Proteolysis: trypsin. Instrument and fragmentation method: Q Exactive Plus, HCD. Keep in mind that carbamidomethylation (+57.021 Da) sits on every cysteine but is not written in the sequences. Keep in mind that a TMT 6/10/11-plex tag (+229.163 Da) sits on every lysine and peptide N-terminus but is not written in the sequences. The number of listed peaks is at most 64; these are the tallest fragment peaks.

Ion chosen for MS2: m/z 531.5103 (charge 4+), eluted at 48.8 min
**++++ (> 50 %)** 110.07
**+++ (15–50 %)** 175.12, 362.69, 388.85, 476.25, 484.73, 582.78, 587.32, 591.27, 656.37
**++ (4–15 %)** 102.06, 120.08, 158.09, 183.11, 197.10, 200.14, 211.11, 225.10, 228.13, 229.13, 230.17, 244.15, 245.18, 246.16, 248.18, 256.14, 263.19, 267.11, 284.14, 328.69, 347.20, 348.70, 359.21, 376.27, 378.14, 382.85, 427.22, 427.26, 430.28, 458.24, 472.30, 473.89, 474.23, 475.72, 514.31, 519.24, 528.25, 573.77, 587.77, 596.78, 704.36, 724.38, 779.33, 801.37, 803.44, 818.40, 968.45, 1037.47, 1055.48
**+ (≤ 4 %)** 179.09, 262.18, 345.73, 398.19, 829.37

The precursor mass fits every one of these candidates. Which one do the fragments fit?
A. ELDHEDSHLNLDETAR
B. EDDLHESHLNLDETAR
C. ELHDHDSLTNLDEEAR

Option A: ELDHEDSHLNLDETAR. In terms of matched b and y ions, the counts are 20 for A, 15 for B and 7 for C.

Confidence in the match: near certain, 99%
Matched peaks: 102.06 immonium E, 110.07 immonium H, 158.09 y_1-NH3, 175.12 y_1, 197.10 internal SH-CO, 200.14 internal LN-CO, 225.10 internal SH, 228.13 internal LN, 229.13 y_2-NH3, 230.17 cleaved tag, 246.16 y_2, 267.11 internal HE, 347.20 y_3, 359.21 b_1, 362.69 b_4(2+), 398.19 b_8(3+), 427.22 b_5(2+), 458.24 y_4-H2O, 472.30 b_2, 473.89 b_10(3+), 474.23 b_10(3+) iso1, 475.72 b_6-H2O(2+), 476.25 y_4, 484.73 b_6(2+), 519.24 b_7-H2O(2+), 528.25 b_7(2+), 587.32 b_3, 587.77 b_8-H2O(2+), 591.27 y_5, 596.78 b_8(2+), 704.36 y_6, 724.38 b_4, 801.37 y_7-NH3, 818.40 y_7, 968.45 b_6, 1037.47 b_7-H2O, 1055.48 b_7